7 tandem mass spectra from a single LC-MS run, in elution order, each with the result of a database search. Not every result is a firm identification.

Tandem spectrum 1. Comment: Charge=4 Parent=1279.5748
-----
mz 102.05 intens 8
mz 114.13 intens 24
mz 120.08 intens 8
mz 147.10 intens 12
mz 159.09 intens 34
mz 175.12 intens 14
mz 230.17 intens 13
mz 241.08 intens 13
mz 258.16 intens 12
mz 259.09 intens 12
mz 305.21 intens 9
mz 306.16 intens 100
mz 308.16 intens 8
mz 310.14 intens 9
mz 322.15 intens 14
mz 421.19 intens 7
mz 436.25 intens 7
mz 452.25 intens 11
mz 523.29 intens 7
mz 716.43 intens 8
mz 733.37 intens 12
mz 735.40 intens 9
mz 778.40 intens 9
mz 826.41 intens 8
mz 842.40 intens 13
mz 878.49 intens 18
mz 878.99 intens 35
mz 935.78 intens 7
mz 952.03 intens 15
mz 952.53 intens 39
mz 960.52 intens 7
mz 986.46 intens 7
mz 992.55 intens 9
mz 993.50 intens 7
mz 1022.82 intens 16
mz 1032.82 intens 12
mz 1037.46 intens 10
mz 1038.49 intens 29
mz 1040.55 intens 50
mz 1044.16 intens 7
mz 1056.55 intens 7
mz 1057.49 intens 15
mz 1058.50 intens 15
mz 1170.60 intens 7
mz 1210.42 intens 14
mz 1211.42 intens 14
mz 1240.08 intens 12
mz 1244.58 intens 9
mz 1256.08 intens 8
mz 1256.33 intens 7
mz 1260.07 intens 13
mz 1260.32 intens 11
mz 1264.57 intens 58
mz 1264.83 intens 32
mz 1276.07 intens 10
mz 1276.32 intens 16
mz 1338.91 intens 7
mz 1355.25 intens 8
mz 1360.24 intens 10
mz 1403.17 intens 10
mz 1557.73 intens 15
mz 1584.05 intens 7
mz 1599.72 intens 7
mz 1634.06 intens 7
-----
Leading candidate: [TMTpro]-M[Oxidation]AGFDGSAWDEEEEEPPDHQY[Phospho]YNDFPGK[TMTpro]EPPLGGVVDMR
ID confidence: 0.45
Could also be: [TMTpro]-M[Oxidation]AGFDGSAWDEEEEEPPDHQYY[Phospho]NDFPGK[TMTpro]EPPLGGVVDMR, probability 0.45
The fragments leave the site open.
Marked peaks (best match): 102.05 = immonium E; 120.08 = immonium F; 159.09 = immonium W; 175.12 = y_1; 305.21 = cleaved tag; 306.16 = y_2; 310.14 = int. PPD; 421.19 = y_3; 452.25 = b_1; 523.29 = b_2; 716.43 = int. PGK[TMTpro]E; 733.37 = y_7; 778.40 = b_5-CH4SO; 842.40 = b_5; 878.49 = y_14++; 878.99 = y_14++ M+1; 952.03 = y_15++; 986.46 = b_7; 993.50 = b_8-CH4SO; 1040.55 = y_10; 1057.49 = b_8; 1058.50 = b_8 M+1

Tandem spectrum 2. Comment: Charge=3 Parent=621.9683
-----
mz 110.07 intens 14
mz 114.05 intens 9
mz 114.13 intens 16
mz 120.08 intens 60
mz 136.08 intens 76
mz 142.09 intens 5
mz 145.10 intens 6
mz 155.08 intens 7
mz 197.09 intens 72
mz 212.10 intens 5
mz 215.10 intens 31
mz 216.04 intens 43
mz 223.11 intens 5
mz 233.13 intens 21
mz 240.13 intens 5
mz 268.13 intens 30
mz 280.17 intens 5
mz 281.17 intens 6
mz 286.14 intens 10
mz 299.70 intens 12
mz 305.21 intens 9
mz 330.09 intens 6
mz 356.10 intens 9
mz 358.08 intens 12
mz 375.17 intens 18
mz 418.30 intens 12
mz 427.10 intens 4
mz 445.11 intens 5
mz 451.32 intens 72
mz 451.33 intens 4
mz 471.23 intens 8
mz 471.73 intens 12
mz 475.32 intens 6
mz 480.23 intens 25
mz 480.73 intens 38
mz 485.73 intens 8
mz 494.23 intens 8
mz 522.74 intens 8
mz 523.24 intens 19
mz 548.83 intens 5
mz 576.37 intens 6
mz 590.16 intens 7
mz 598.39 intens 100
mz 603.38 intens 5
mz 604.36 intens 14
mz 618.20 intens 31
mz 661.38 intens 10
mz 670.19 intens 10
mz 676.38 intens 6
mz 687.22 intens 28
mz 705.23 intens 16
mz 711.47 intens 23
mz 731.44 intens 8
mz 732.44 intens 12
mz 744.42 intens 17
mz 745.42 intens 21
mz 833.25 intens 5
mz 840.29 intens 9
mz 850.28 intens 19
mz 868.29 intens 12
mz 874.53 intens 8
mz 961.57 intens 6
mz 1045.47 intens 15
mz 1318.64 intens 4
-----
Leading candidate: [Acetyl]-ATAPYNY[Phospho]SYIFK[TMTpro]
ID confidence: 0.60
Could also be: [Acetyl]-ATAPY[Phospho]NYSYIFK[TMTpro], probability 0.35
The fragments leave the site open.
Marked peaks (best match): 114.05 = b_1; 120.08 = immonium F; 136.08 = immonium Y; 197.09 = b_2-H2O; 215.10 = b_2; 216.04 = immonium Y(ph); 268.13 = b_3-H2O; 286.14 = b_3; 299.70 = y_2++; 305.21 = cleaved tag; 330.09 = int. NY[Phospho]-CO; 358.08 = int. NY[Phospho]; 375.17 = int. PYN; 427.10 = int. NY[Phospho]S-H2O; 445.11 = int. NY[Phospho]S; 451.32 = y_1; 598.39 = y_2; 618.20 = int. PYNY[Phospho]; 705.23 = int. PYNY[Phospho]S; 711.47 = y_3; 868.29 = int. PYNY[Phospho]SY; 874.53 = y_4; 961.57 = y_5; 1318.64 = y_7

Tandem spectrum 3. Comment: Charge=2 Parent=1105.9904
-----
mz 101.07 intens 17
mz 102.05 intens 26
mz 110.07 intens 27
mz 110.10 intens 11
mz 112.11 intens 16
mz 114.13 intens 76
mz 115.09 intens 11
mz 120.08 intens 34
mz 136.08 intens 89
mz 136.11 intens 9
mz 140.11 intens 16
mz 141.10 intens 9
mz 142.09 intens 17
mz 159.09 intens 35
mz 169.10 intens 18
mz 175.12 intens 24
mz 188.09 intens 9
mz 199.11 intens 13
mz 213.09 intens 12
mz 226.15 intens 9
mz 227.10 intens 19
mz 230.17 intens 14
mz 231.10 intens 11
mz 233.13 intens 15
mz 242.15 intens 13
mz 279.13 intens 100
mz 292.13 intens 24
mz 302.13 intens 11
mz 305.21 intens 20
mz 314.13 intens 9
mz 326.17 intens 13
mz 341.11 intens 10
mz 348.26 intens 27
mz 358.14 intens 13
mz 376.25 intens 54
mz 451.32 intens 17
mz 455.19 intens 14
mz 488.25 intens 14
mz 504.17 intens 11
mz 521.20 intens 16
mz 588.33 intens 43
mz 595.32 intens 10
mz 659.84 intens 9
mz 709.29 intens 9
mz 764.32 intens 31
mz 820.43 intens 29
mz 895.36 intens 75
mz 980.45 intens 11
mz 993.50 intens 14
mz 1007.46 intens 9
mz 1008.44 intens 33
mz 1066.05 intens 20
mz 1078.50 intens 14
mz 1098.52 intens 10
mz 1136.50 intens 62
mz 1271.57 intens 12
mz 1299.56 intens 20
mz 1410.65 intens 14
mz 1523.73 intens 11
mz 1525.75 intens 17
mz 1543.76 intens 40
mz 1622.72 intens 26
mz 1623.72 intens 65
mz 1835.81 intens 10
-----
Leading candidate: [TMTpro]-TY[Phospho]DMIQYYQNDIPY
ID confidence: 0.90
Theoretical neutral mass: 2209.9604 Da
Marked peaks: 101.07 = immonium Q; 136.08 = immonium Y; 279.13 = y_2; 305.21 = cleaved tag; 326.17 = int. DIP; 358.14 = int. QND; 455.19 = int. QYY; 521.20 = int. YQND; 764.32 = b_3; 895.36 = b_4; 980.45 = a_5; 1008.44 = b_5; 1136.50 = b_6; 1271.57 = a_7; 1299.56 = b_7

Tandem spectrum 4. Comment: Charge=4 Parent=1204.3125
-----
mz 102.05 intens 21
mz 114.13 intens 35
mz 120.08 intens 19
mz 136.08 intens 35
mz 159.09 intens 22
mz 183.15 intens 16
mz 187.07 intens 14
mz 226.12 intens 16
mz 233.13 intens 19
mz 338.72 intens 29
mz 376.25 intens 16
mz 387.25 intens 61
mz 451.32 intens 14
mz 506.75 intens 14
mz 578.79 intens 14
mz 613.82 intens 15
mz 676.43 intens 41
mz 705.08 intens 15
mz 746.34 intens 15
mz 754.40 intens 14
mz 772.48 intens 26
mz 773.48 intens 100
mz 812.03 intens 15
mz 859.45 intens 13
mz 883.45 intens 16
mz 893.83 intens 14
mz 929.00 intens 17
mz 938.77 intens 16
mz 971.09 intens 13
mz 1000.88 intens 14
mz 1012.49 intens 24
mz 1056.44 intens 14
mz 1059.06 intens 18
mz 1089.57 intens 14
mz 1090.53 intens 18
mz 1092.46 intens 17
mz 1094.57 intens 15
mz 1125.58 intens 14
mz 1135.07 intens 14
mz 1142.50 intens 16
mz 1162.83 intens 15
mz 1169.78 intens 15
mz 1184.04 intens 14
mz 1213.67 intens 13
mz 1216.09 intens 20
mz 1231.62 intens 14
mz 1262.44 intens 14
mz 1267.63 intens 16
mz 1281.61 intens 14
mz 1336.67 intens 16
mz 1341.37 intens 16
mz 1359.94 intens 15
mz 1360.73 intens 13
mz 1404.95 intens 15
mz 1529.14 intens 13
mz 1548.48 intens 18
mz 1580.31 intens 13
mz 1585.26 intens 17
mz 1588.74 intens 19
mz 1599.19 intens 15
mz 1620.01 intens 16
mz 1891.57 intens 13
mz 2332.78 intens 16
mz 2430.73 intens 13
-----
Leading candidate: [TMTpro]-AYSQEEIT[Phospho]QGFEETGDTLY[Phospho]APYSTHFQLQNQPPQK[TMTpro]
ID confidence: 0.35
Could also be: [TMTpro]-AYSQEEITQGFEET[Phospho]GDTLY[Phospho]APYSTHFQLQNQPPQK[TMTpro], probability 0.25; [TMTpro]-AYSQEEITQGFEETGDT[Phospho]LY[Phospho]APYSTHFQLQNQPPQK[TMTpro], probability 0.20; something else, probability 0.20
The fragments leave the site open.
Marked peaks (best match): 102.05 = immonium E; 120.08 = immonium F; 136.08 = immonium Y; 226.12 = int. QP; 338.72 = y_3++; 376.25 = b_1; 387.25 = y_4++; 451.32 = y_1; 676.43 = y_3; 754.40 = b_4; 773.48 = y_4; 883.45 = b_5; 929.00 = y_13++; 1012.49 = b_6; 1059.06 = y_15++; 1094.57 = y_16++; 1125.58 = b_7; 1216.09 = y_17++; 1336.67 = b_9-H3PO4; 1588.74 = y_24++

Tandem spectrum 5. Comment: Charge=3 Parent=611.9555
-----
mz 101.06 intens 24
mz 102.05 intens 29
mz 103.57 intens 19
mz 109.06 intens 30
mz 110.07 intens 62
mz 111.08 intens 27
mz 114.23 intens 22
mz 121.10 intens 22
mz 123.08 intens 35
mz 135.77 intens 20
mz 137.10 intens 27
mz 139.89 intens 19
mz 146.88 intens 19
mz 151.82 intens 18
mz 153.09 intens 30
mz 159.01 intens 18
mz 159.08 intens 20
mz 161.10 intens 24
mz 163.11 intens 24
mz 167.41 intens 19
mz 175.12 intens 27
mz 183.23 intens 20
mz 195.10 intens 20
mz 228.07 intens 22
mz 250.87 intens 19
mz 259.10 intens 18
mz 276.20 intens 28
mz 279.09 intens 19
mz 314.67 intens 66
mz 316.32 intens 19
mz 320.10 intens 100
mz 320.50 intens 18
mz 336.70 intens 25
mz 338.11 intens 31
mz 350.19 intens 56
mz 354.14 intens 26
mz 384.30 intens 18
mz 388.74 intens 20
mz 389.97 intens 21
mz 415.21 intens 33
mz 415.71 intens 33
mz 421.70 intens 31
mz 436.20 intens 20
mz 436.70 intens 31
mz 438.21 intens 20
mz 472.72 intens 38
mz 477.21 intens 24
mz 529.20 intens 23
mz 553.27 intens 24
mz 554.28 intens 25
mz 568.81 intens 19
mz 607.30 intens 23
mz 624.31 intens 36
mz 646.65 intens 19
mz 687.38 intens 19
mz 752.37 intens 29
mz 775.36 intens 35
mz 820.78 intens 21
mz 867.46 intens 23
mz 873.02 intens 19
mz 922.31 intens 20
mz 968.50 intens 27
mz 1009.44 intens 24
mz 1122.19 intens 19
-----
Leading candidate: [TMTpro]-HADAEMTGY[Phospho]VVTR
ID confidence: 0.85
Could also be: something else, probability 0.15
Theoretical neutral mass: 1832.8453 Da
Marked peaks: 102.05 = immonium E; 110.07 = immonium H; 175.12 = y_1; 314.67 = b_3++; 350.19 = b_4++; 438.21 = y_7++

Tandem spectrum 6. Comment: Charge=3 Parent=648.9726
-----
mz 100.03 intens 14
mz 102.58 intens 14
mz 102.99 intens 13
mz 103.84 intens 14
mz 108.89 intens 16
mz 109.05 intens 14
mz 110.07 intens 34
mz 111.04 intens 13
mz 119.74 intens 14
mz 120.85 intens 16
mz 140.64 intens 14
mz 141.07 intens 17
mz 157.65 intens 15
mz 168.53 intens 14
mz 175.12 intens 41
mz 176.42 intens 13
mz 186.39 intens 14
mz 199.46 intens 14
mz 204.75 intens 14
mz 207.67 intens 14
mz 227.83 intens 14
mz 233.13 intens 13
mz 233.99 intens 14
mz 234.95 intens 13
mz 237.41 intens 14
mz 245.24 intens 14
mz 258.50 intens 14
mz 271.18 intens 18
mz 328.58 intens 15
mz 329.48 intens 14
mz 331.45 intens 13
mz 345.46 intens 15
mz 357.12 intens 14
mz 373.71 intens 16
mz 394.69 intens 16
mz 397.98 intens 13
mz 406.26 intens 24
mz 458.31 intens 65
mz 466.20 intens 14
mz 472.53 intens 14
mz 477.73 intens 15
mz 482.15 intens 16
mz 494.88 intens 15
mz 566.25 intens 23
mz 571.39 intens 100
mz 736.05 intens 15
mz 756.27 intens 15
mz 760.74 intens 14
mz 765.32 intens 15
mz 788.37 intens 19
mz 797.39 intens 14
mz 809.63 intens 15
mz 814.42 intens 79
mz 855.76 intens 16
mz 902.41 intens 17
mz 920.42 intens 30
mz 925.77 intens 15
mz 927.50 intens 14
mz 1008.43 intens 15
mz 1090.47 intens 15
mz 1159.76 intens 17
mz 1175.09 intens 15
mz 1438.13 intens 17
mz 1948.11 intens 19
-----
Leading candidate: [TMTpro]-TS[Phospho]SEDNLY[Phospho]LAVLR
ID confidence: 0.55
Could also be: [TMTpro]-TSS[Phospho]EDNLY[Phospho]LAVLR, probability 0.40
The fragments leave the site open.
Marked peaks (best match): 175.12 = y_1; 271.18 = y_2-NH3; 406.26 = b_1; 458.31 = y_4; 571.39 = y_5; 797.39 = y_6-NH3; 814.42 = y_6; 920.42 = b_6-H3PO4; 927.50 = y_7

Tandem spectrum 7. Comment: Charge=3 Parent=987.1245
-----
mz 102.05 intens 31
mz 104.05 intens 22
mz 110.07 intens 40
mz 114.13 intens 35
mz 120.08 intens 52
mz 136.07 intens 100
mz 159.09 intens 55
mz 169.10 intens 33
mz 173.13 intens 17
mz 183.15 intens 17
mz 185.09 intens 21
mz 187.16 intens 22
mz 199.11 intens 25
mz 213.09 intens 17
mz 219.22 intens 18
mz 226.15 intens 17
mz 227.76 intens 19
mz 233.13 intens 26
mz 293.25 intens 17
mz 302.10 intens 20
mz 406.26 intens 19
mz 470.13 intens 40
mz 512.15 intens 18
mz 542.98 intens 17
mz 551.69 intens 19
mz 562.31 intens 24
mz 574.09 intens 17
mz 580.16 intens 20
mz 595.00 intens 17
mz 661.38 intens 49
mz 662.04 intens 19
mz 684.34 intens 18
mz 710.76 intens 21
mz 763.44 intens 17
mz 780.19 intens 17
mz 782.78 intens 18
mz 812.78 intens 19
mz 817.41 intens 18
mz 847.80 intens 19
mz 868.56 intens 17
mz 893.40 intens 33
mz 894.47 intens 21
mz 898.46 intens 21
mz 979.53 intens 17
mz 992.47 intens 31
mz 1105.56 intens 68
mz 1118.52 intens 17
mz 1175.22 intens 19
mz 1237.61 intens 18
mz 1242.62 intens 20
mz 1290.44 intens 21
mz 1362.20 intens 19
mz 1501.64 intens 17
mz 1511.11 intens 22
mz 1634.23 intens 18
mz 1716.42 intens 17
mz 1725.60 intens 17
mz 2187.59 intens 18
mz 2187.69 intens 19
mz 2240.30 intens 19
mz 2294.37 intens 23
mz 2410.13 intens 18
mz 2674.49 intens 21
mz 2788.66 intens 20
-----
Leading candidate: [TMTpro]-TSS[Phospho]VPEY[Phospho]VYNLHLVENDFVGGR
ID confidence: 0.35
Could also be: [TMTpro]-TS[Phospho]SVPEY[Phospho]VYNLHLVENDFVGGR, probability 0.15; [TMTpro]-TSSVPEY[Phospho]VY[Phospho]NLHLVENDFVGGR, probability 0.15; [TMTpro]-TSS[Phospho]VPEYVY[Phospho]NLHLVENDFVGGR, probability 0.15; something else, probability 0.20
The fragments leave the site open.
Marked peaks (best match): 102.05 = immonium E; 110.07 = immonium H; 120.08 = immonium F; 136.07 = immonium Y; 406.26 = b_1; 470.13 = int. PEY[Phospho]; 562.31 = b_3-H3PO4; 661.38 = b_4-H3PO4; 893.40 = y_8; 992.47 = y_9; 1105.56 = y_10; 1242.62 = y_11

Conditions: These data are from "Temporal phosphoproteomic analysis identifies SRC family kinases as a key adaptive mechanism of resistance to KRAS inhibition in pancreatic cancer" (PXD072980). Sample origin: Homo sapiens. The proteins underwent trypsin digestion. How were the spectra acquired? On Orbitrap Exploris 480, using HCD.